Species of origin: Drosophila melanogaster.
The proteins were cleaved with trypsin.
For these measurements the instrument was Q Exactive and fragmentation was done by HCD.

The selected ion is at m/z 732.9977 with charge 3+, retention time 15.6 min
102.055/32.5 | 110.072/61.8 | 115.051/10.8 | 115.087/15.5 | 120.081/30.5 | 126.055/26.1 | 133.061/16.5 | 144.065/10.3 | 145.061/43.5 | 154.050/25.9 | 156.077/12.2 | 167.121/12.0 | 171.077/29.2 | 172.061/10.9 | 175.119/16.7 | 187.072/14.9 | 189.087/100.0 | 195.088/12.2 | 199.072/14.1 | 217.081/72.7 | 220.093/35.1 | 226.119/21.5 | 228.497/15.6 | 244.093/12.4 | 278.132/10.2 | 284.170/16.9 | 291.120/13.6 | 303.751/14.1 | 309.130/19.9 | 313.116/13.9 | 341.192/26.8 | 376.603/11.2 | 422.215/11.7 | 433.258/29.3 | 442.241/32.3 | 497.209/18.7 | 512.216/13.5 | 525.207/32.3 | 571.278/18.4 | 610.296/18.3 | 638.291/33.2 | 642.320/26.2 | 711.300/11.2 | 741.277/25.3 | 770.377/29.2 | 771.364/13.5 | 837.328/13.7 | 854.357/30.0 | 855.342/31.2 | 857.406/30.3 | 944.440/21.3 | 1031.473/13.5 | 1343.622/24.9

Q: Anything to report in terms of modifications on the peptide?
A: No, nothing to report.

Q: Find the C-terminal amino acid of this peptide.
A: Lysine (K).

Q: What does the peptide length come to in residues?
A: Peptide length = 22 residues.

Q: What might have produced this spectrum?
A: SESEGNHLPQSSSSGAAETGHK - very strong

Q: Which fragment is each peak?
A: 284.17 (y2) | 341.19 (y3) | 442.24 (y4) | 571.28 (y5) | 642.32 (y6) | 770.38 (y8) | 857.41 (y9) | 944.44 (y10) | 1031.47 (y11) | 1343.62 (y14) | 217.08 (b2) | 741.28 (b7) | 854.36 (b8) | 199.07 (b2-18) | 837.33 (b8-17) | 189.09 (a2) | 145.06 (internal SG) | 187.07 (internal EG) | 195.09 (internal GH) | 226.12 (internal PQ) | 309.13 (internal GNH) | 422.22 (internal GNHL) | 102.06 (immonium E) | 110.07 (immonium H)

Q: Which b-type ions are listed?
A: b2, b7 and b8.

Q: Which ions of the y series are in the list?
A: y2, y3, y4, y5, y6, y8, y9, y10, y11 and y14.